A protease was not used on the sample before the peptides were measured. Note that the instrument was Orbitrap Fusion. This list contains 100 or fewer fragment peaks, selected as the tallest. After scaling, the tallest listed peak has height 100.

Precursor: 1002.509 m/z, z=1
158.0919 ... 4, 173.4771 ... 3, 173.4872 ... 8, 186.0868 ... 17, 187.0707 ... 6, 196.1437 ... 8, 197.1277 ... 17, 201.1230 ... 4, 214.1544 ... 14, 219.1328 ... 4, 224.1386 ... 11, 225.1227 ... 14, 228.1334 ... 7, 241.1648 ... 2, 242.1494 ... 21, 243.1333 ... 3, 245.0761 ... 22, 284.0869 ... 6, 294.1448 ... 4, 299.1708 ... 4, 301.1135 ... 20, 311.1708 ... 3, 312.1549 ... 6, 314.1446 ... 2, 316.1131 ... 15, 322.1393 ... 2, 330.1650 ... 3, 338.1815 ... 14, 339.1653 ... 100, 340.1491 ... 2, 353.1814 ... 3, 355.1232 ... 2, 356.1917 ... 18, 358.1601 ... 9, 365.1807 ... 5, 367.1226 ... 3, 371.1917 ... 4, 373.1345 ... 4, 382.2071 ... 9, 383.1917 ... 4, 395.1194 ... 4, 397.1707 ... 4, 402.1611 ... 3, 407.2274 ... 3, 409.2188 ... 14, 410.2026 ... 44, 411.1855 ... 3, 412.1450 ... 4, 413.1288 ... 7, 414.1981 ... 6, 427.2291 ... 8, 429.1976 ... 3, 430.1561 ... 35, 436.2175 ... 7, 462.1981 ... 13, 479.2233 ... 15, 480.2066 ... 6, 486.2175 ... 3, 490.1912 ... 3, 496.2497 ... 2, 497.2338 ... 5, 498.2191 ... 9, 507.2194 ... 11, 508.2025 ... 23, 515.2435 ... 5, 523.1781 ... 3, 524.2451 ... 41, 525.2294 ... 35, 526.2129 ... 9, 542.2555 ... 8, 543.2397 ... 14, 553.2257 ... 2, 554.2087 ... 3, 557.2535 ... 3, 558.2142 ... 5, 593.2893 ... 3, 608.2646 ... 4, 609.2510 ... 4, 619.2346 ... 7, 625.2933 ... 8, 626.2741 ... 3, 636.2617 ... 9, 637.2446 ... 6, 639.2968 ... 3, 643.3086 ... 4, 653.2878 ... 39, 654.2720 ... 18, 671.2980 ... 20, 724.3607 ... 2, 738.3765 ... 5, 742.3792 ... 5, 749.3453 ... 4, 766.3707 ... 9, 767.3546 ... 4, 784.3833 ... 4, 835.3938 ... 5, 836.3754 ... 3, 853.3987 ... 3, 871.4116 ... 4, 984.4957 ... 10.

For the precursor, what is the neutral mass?
The neutral mass is 1001.502 Da, from (m/z − 1.00728) × 1.

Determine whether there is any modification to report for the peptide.
No, there is none to report.

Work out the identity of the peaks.
b4-17 at 410.2026 | b5-18 at 524.2451 | b6-18 at 653.2878 | internal NADE at 430.1561 | b5-17 at 525.2294 | b2 at 242.1494 | b6 at 671.2980 | internal NAD at 301.1135 | b3 at 356.1917 | b6-17 at 654.2720 | internal ADE at 316.1131 | a2 at 214.1544 | b4-18 at 409.2188 | prec-18 at 984.4957 | internal DEI at 358.1601 | b7-18 at 766.3707 | b4 at 427.2291 | b5 at 542.2555 | internal EIS-18 at 312.1549 | internal LNAD at 414.1981 | internal LNA at 299.1708 | y2 at 219.1328 | b8 at 871.4116 | y2-18 at 201.1230 | b7 at 784.3833 | b7-17 at 767.3546 | b8-18 at 853.3987 | internal ADEI at 429.1976 | internal EIS at 330.1650 | internal DEI-18 at 340.1491

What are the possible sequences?
- QLNADEISL, probability 0.99

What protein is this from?
Eukaryotic translation initiation factor 4 gamma 2 (EIF4G2, P78344), residues 466 to 474.

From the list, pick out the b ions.
b2, b3, b4, b5, b6, b7 and b8.

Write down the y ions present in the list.
y2.